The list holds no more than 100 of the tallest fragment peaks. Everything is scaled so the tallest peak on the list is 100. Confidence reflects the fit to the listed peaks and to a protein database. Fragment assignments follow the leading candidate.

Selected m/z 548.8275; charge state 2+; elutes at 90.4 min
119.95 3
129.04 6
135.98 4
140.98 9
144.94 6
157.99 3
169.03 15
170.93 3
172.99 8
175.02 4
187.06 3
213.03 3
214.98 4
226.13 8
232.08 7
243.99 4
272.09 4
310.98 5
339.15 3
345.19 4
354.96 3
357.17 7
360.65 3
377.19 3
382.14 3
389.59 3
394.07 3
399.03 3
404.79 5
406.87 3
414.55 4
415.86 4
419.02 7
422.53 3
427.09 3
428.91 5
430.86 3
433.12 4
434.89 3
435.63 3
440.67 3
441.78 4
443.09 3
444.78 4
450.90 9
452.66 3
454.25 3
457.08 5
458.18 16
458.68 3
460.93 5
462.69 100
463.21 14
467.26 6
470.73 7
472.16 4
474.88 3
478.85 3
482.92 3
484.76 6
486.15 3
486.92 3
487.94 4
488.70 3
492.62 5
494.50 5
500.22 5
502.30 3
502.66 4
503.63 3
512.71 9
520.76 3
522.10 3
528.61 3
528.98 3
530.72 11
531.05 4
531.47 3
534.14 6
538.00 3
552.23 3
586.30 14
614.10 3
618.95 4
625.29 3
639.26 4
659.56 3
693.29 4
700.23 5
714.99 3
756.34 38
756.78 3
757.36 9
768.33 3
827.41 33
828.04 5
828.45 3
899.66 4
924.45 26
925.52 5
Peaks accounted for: 157.99 y1-NH3, 172.99 b2, 175.02 y1, 214.98 y2-NH3, 232.08 y2, 345.19 y3, 458.18 y4, 462.69 y9 2+, 586.30 y5, 639.26 b7, 756.34 y7, 827.41 y8, 924.45 y9, 925.52 y9 isotope
Peptide call: ATPAGLQLLGR
How sure: 0.99
Alternative assignments: none
Molecular formula: C48H85N15O14; Calculated monoisotopic mass: 1095.6400 Da; Intensity explained: 42%; Bonds covered: 8 of 10; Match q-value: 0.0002; Residues whose order the peaks leave open: A1-T2, G5-L6

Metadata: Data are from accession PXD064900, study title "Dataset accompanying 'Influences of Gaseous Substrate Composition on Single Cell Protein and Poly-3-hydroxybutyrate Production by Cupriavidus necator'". Organism: Cupriavidus necator H16. Conditions of this sample: strain: H16 (ATCC 17699); material: cell pellet; medium: defined minimal medium DSM 55 modified. Enzyme: trypsin. Tandem mass spectra were obtained on Orbitrap Fusion Lumos. Low-resolution MS/MS; allow 0.5 m/z on fragment masses.